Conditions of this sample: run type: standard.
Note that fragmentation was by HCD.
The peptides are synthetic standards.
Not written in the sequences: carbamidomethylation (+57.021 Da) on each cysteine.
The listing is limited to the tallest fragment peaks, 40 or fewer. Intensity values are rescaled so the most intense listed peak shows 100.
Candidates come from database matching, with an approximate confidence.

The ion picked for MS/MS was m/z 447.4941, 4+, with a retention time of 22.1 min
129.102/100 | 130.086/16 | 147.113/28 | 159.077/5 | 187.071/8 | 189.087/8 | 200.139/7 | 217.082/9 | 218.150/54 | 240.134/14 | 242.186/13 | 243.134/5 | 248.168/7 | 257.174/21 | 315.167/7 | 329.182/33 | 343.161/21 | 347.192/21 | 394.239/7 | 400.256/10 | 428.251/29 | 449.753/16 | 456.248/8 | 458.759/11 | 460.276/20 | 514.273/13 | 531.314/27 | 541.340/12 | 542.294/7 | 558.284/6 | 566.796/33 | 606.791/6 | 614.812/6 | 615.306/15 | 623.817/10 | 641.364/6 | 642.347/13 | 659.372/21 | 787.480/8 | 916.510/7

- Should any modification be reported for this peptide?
  No.

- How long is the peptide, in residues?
  Residue count: 16.

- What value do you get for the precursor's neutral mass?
  1785.947 Da, i.e. (m/z − 1.00728) × 4.

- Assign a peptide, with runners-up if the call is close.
  LKGEINSEEKQALEAK
Assignment confidence: 99%

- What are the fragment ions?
  y1-H2O	129.102
y2	218.150
y10++	566.796
y3-H2O	329.182
b4	428.251
y1	147.113
y5	531.314
y6	659.372
y3	347.192
y4	460.276
y8-H2O++	449.753
y1-NH3	130.086
y11-NH3++	615.306
y6-NH3	642.347
b2	242.186
y9-H2O++	514.273
b5	541.340
y8++	458.759
y11++	623.817
a4	400.256
internal-SE	217.082
internal-SE-CO	189.087
internal-GE	187.071
y2-H2O	200.139
y7++	394.239
y8	916.510
internal-KGE	315.167
y6-H2O	641.364
y11-H2O++	614.812
y10-NH3++	558.284
internal-GE-CO	159.077
internal-EI	243.134

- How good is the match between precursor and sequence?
  Calculated m/z: 447.4941; error: 0.0 ppm.

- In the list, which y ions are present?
  y1, y2, y3, y4, y5, y6, y7, y8, y10 and y11.